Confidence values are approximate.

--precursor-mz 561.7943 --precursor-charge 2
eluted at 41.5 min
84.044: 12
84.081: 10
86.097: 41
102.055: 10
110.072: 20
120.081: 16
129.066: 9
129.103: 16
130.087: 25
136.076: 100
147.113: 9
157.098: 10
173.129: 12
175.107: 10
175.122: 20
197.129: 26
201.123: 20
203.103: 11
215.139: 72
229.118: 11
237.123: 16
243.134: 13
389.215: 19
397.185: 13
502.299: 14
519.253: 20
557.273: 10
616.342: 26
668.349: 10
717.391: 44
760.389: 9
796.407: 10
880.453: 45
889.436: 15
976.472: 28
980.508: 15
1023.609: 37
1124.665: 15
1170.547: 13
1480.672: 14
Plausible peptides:
1. EIYTNLNQK | 99%
Monoisotopic mass: 1121.5717 Da
Mass error: +2.1 ppm
Matched intensity: 57%
Cleavages seen: 6 of 8
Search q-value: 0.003
Protein: Exocyst complex component 6B (EXOC6B, Q9Y2D4)
Protein positions: 609-617
Measured neutral mass: 1121.574 Da
Interpreted peaks: 84.04 imm. E-H2O; 84.08 imm. K-NH3; 86.10 imm. L/I; 102.06 a1; 129.10 y1-H2O; 130.09 y1-NH3; 136.08 imm. Y; 147.11 y1; 215.14 a2; 243.13 b2; 389.22 y3; 502.30 y4; 616.34 y5; 717.39 y6; 880.45 y7; 976.47 b8

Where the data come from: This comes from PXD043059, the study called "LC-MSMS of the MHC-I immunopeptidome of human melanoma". The sample originates from Homo sapiens. Experimental condition: extract: MHC class I immunoprecipitated peptides. The analysis was done without digesting the sample with a protease. The measurements were made on orbitrap.